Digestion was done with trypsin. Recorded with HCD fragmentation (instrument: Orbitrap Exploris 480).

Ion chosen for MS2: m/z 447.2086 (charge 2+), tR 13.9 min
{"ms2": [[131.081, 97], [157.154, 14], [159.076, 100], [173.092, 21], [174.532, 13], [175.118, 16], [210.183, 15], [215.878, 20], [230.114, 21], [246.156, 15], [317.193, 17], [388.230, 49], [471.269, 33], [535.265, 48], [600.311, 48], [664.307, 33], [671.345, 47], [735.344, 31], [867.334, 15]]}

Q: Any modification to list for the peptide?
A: Yes: oxidation on M5.

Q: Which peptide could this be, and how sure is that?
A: SAAEM[Oxidation]AAAR
P(correct): 99%

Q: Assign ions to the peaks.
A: a2 131.08, b2 159.08, y1 175.12, b3 230.11, y2 246.16, y3 317.19, y4 388.23, y5-CH4SO 471.27, y5 535.27, y6-CH4SO 600.31, y6 664.31, y7-CH4SO 671.35, y7 735.34